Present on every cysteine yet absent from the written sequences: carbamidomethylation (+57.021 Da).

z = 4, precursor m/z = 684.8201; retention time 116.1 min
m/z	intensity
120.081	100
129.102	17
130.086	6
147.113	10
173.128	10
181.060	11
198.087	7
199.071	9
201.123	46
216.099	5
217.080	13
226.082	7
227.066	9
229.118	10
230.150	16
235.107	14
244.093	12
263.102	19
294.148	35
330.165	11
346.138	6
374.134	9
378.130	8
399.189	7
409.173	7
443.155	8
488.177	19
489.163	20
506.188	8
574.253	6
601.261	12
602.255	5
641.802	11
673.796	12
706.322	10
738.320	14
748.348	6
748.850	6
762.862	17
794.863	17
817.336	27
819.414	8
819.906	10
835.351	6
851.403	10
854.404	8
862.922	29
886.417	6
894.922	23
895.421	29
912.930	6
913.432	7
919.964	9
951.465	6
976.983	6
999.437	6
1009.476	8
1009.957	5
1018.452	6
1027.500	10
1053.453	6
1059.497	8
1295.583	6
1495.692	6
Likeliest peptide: QDFN(deam)ITDISLLEHRLECGANDM(ox)K, probability 95%
Elemental formula: C114H182N32O42S2; Calculated mass: 2735.2531 Da; Precursor mass error: -0.7 ppm; Explained intensity: 81%; Backbone bonds with an ion: 12 of 22; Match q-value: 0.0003; From protein: Uromodulin (UMOD, P07911); Species: Homo sapiens; Neutral mass: 2735.251 Da
Peak assignments: 120.08 F immonium, 129.10 y1-H2O, 130.09 y1-NH3, 147.11 y1, 173.13 internal IS-CO, 199.07 internal TD-H2O, 201.12 internal IS, 216.10 a2, 217.08 internal TD, 226.08 b2-H2O, 227.07 b2-NH3, 229.12 internal N(deam)I, 230.15 y2-CH4SO, 235.11 internal DF-CO, 244.09 b2, 263.10 internal DF, 294.15 y2, 330.17 internal N(deam)IT, 374.13 b3-NH3, 378.13 internal DFN(deam), 409.17 y3, 488.18 b4-H2O, 489.16 b4-NH3, 506.19 b4, 601.26 b5-H2O, 641.80 y11-CH4SO 2+, 673.80 y11 2+, 706.32 y12-CH4SO 2+, 738.32 y12 2+, 762.86 y13-CH4SO 2+, 794.86 y13 2+, 817.34 b7-H2O, 835.35 b7, 851.40 y14 2+, 862.92 y15-CH4SO 2+, 886.42 y15-NH3 2+, 894.92 y15 2+, 895.42 y15 2+ isotope, 951.47 y16 2+, 1027.50 y18-CH4SO 2+, 1059.50 y18 2+, 1295.58 b22 2+

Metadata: Organism: Homo sapiens. Conditions of this sample: material: urine; method: Orbitrap Exploris 480, FAIMS 3 compensation voltages, 180 min gradient. Proteolysis: trypsin. Fragmentation | HCD.